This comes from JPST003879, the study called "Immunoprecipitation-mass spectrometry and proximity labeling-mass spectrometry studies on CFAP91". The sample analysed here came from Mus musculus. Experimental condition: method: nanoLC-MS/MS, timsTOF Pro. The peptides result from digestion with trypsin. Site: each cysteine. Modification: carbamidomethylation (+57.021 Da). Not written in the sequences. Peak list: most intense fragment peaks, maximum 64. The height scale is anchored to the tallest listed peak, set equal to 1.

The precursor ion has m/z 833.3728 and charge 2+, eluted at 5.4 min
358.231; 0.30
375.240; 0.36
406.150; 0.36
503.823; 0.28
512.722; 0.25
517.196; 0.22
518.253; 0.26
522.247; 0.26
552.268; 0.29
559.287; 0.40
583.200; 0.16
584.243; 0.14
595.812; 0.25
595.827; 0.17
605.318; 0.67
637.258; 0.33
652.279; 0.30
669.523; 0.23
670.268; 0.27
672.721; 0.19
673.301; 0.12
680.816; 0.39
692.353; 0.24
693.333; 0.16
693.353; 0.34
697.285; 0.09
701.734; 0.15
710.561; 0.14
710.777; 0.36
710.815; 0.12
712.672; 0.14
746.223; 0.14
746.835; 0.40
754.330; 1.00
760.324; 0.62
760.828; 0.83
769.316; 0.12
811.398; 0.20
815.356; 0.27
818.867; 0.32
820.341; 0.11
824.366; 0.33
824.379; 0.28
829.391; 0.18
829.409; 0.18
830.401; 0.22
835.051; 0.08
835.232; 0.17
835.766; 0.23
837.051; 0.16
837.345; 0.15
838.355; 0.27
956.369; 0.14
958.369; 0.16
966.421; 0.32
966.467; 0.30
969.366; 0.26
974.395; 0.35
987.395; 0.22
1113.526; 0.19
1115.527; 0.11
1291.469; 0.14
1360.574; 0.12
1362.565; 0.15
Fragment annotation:
y5	605.32
y6 +S	692.35
y7 +H	829.41
y8 +H	966.47
y9 +F	1113.53
y11 +SC	1360.57
y12^2 +F	754.33
b7	837.35
b8 +H	974.40
b12^2	710.78
b13^2 +V	760.32
y7-18	811.40
b8-18	956.37
b11-18^2	637.26
parent-18^2	824.37
b13^2 M+1	760.83
Top candidate: SAFSCFHHSTEEVK
Probability: 99%
Modifications: only the fixed ones
Elemental formula: C72H104N20O24S
Error: +3.4 ppm
Bond coverage: 9 of 13
From protein: Expressed sequence AU015836 (AU015836, B1ASY6)
Precursor neutral mass: 1664.731 Da
Stretches of unproven order: S1-A2, S4-C5, T10-E12